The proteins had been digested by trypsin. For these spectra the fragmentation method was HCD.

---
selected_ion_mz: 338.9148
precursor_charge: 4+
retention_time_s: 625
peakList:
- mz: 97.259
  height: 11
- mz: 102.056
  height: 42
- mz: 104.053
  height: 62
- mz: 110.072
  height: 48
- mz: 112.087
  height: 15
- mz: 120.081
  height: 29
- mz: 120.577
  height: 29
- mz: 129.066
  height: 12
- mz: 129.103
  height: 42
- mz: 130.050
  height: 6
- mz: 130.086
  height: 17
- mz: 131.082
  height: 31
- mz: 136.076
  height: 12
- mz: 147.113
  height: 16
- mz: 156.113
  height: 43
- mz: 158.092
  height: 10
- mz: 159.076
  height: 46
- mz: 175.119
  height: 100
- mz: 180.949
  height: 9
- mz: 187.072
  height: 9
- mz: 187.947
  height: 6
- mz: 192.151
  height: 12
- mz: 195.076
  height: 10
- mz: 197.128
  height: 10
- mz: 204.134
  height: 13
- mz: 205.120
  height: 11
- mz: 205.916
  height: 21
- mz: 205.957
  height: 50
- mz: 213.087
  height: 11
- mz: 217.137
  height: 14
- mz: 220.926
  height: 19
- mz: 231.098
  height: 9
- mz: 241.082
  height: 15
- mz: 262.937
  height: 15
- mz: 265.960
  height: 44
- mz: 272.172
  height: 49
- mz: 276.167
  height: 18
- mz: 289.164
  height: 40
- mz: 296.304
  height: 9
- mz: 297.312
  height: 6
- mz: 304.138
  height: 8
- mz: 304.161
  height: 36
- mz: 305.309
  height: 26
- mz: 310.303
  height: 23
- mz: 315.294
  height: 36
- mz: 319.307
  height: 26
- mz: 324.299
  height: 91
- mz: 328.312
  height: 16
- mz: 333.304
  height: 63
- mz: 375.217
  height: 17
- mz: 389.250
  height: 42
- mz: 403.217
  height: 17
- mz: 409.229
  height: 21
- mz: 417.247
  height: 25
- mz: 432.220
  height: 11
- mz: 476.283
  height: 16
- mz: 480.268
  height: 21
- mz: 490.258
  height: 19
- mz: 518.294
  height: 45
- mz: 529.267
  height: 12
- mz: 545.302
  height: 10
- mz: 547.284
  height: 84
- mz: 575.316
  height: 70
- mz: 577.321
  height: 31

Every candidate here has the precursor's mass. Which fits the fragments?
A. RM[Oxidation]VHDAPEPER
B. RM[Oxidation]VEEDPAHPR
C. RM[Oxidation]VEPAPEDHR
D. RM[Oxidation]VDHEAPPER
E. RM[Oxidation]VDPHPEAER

Candidate B, RM[Oxidation]VEEDPAHPR.

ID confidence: confident
Assigned peaks: y1 = 175.119; y2 = 272.172; y3 = 409.229; y3++ = 205.120; y4 = 480.268; y5 = 577.321; y5++ = 289.164; y1-NH3 = 158.092; a3 = 375.217; immonium E = 102.056; immonium M = 104.053; immonium H = 110.072; immonium R-NH3 = 112.087